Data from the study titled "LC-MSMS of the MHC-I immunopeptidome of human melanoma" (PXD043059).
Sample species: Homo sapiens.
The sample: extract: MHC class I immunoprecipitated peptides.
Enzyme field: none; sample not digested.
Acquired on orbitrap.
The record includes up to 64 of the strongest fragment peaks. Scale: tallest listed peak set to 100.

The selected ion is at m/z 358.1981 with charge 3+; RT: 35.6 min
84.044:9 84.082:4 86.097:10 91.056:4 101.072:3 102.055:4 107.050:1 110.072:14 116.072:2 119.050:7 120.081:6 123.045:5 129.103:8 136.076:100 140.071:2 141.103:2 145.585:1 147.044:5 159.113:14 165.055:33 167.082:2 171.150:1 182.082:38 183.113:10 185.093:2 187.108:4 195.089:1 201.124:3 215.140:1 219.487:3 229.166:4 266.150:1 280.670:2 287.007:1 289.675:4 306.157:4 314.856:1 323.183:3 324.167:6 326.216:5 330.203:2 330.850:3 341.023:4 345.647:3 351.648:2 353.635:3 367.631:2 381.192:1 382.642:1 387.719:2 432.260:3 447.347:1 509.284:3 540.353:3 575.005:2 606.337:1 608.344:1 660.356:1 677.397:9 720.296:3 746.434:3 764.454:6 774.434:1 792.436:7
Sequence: SVHGKPSVVY, 99%
PTMs: none | Theoretical neutral mass: 1071.5713 Da | Precursor error: +1.1 ppm | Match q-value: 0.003 | From protein: Protein RER1 (RER1, O15258) | Protein positions: 10-19 | Residues whose order the peaks leave open: S1-V2, S7-V8
Annotation:
* 182.082 = y1
* 187.108 = b2
* 324.167 = b3
* 381.192 = b4
* 509.284 = b5
* 606.337 = b6
* 792.436 = b8
* 306.157 = b3-H2O
* 774.434 = b8-H2O
* 387.719 = b8-H2O 2+
* 159.113 = a2
* 167.082 = PS-H2O internal
* 185.093 = PS internal
* 195.089 = HG internal
* 323.183 = HGK internal
* 84.082 = immonium K-NH3
* 110.072 = immonium H
* 136.076 = immonium Y